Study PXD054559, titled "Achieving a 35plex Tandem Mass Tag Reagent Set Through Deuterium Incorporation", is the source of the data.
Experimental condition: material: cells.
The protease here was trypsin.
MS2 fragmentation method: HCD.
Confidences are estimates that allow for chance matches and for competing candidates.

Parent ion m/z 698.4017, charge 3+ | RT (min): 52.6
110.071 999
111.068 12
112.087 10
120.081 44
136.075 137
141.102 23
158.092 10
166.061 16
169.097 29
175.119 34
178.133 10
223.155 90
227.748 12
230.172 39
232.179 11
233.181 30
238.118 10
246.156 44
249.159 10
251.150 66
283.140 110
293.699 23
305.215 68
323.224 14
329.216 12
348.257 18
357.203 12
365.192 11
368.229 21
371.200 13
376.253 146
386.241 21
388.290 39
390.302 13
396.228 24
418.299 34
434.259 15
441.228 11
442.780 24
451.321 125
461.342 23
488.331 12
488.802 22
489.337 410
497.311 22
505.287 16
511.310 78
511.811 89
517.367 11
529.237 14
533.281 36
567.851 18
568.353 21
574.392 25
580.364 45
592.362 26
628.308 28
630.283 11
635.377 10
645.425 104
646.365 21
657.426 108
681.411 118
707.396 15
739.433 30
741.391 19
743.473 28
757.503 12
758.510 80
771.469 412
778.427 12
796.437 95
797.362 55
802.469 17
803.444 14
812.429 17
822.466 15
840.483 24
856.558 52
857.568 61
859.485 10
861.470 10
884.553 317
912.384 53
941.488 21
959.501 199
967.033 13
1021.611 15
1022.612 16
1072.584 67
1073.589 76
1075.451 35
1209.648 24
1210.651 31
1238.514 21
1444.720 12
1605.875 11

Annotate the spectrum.
110.071 = Imm-H, 136.075 = Imm-Y, 141.102 = internal-PA-CO, 169.097 = internal-PA, 223.155 = internal-IH-CO, 251.150 = internal-IH, 283.140 = internal-PAN, 305.215 = intact tag, 348.257 = a1, 365.192 = internal-NIH, 376.253 = b1, 396.228 = internal-IPAN, 451.321 = y1, 461.342 = a2, 489.337 = b2, 511.310 = b7(2+), 511.811 = b7(2+) M+1, 533.281 = internal-PANIH, 567.851 = b8(2+), 568.353 = b8(2+) M+1, 580.364 = y2, 646.365 = internal-PANIHI, 657.426 = b4, 681.411 = y3, 743.473 = a5, 771.469 = b5, 778.427 = y4-H2O, 796.437 = y4, 856.558 = a6, 884.553 = b6, 941.488 = y5-H2O, 959.501 = y5, 1021.611 = b7, 1022.612 = b7 M+1, 1072.584 = y6, 1073.589 = y6 M+1, 1209.648 = y7, 1210.651 = y7 M+1

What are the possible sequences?
[+304.2071]-AIPANIHIYDTEK[+304.2071]
ID confidence: 99%

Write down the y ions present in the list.
y1, y2, y3, y4, y5, y6 and y7.

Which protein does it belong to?
Glycylpeptide N-tetradecanoyltransferase 1 (NMT1, P30419), residues 228 to 240.